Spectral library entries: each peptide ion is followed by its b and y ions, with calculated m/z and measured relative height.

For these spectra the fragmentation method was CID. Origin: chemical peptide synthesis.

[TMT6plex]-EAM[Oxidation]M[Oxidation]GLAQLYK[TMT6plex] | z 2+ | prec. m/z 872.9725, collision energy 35
359.213/50 = b1
376.276/75 = y1
430.250/33 = b2
539.339/100 = y2
577.285/17 = b3
652.423/67 = y3
724.321/17 = b4
781.342/58 = b5
851.519/75 = y5
894.426/25 = b6
964.603/17 = y6
965.463/42 = b7
1021.624/33 = y7
1093.522/25 = b8
1168.660/17 = y8
1206.606/33 = b9
1315.695/8 = y9
1369.669/42 = b10
1386.732/17 = y10

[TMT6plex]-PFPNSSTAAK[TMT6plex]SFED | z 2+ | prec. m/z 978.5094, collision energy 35
474.291/33 = b2
592.803/2 = y9++
636.319/4 = y10++
685.387/7 = b4
693.341/2 = y11++
730.419/38 = b10++
741.867/22 = y12++
772.419/9 = b5
773.935/24 = b11++
815.402/7 = y13++
847.469/31 = b12++
854.446/24 = y5
859.451/9 = b6
911.991/100 = b13++
925.483/24 = y6
960.499/98 = b7
996.520/11 = y7
1031.536/11 = b8
1097.568/7 = y8
1102.573/13 = b9
1184.600/11 = y9
1271.632/7 = y10
1385.675/2 = y11
1482.727/51 = y12
1629.796/4 = y13

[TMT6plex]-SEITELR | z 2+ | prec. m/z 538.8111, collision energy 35
175.119/11 = y1
288.203/85 = y2
317.202/3 = b1
417.246/1 = y3
446.245/18 = b2
518.293/4 = y4
559.329/8 = b3
631.377/13 = y5
660.377/9 = b4
760.420/3 = y6
789.419/100 = b5
902.503/14 = b6

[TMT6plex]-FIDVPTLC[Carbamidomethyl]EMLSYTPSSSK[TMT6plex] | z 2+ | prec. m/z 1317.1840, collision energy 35
377.239/3 = b1
463.308/3 = y2
490.323/7 = b2
550.340/4 = y3
605.350/100 = b3
637.372/3 = y4
704.418/49 = b4
734.425/55 = y5
801.471/2 = b5
835.472/26 = y6
902.518/6 = b6
998.536/22 = y7
1015.603/8 = b7
1085.568/33 = y8
1175.633/3 = b8
1198.652/15 = y9
1304.676/4 = b9
1329.692/6 = y10
1435.716/13 = b10
1458.735/6 = y11
1548.800/19 = b11
1618.765/22 = y12
1635.832/8 = b12
1731.849/6 = y13
1798.896/3 = b13
1832.897/3 = y14
1899.943/15 = b14
1929.950/53 = y15

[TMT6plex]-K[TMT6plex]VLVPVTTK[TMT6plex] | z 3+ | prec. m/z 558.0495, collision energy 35
294.218/3 = b1++
343.752/8 = b2++
376.276/6 = y1
387.750/8 = y5++
400.294/44 = b3++
437.284/1 = y6++
449.828/100 = b4++
477.323/6 = y2
493.826/1 = y7++
498.355/4 = b5++
543.360/3 = y8++
547.889/10 = b6++
578.371/17 = y3
587.428/1 = b1
598.413/4 = b7++
648.936/2 = b8++
677.440/4 = y4
686.497/1 = b2
774.492/51 = y5
799.581/4 = b3
873.561/4 = y6
898.649/11 = b4
986.645/1 = y7

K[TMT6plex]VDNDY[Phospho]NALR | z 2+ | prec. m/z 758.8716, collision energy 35
288.203/5 = y2
359.240/5 = y3
401.219/2 = b5++
416.173/1 = y6++
457.334/28 = b2
473.283/10 = y4
522.734/2 = b6++
530.708/9 = y8++
572.361/100 = b3
579.755/4 = b7++
615.274/15 = b8++
671.816/7 = b9++
686.403/10 = b4
716.313/76 = y5
801.430/73 = b5
831.340/6 = y6
945.383/88 = y7
1044.460/8 = b6
1060.410/30 = y8
1158.503/4 = b7
1159.478/6 = y9
1229.540/8 = b8
1342.624/22 = b9

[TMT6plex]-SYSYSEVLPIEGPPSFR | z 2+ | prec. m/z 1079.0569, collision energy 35
317.202/3 = b1
409.219/1 = y3
451.740/5 = y8++
480.266/7 = b2
506.272/2 = y4
567.298/10 = b3
603.325/10 = y5
660.346/70 = y6
670.864/1 = y12++
730.361/11 = b4
789.389/12 = y7
817.393/10 = b5
902.473/3 = y8
920.959/1 = y16++
946.436/39 = b6
999.526/100 = y9
1045.504/66 = b7
1112.610/40 = y10
1158.588/83 = b8
1211.678/21 = y11
1255.641/3 = b9
1340.721/10 = y12
1368.725/8 = b10
1427.753/20 = y13
1497.767/25 = b11
1554.789/8 = b12
1590.816/11 = y14
1677.848/14 = y15
1840.912/8 = y16
1982.995/1 = b16